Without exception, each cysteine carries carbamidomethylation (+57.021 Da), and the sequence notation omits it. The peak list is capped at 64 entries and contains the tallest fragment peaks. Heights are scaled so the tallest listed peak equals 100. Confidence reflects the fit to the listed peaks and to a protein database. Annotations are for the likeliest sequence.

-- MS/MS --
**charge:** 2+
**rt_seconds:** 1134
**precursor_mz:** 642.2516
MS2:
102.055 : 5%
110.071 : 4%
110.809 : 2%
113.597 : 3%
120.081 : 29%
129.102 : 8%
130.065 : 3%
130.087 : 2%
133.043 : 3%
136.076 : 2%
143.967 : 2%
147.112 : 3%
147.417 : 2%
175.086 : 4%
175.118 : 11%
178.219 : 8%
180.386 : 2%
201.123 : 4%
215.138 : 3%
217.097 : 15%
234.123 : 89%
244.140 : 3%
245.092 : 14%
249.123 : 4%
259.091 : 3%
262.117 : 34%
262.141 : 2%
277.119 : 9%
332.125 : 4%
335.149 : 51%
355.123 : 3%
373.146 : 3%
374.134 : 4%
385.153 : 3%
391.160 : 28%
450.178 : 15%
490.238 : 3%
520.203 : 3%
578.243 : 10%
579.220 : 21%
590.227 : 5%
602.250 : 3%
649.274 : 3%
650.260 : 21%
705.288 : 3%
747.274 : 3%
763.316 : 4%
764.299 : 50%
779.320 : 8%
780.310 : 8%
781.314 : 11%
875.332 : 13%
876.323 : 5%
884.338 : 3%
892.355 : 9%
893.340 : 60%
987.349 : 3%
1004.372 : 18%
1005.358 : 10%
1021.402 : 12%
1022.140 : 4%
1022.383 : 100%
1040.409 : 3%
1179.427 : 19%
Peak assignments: imm E (102.055); imm F (120.081); imm C(cam) (133.043); y1 (175.118); a2 (234.123); b2-NH3 (245.092); internal FE-CO (249.123); internal EE (259.091); b2 (262.117); internal FE (277.119); y2 (335.149); b3-H2O (373.146); b3-NH3 (374.134); b3 (391.160); y3 (450.178); b4 (520.203); y4 (579.220); y5 (650.260); b6 (705.288); y6-NH3 (747.274); y6 (764.299); y7-H2O (875.332); y7-NH3 (876.323); y7 (893.340); y8-H2O (1004.372); y8-NH3 (1005.358); y8 (1022.383)
Matches:
- NFEENAEN(deam)CR: near certain, 99%
Modified residues: deamidation on N8 | Molecular formula: C50H74N16O22S | Calculated monoisotopic mass: 1282.4884 Da | Error: +0.2 ppm | Matched intensity: 76% | Precursor neutral mass: 1282.489 Da

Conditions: Experimental condition: run type: standard; material: synthetic tryptic peptide pool. Peptides were fragmented with HCD and the spectra were recorded on Orbitrap Fusion ETD. No biological sample was used; the peptides were synthesised.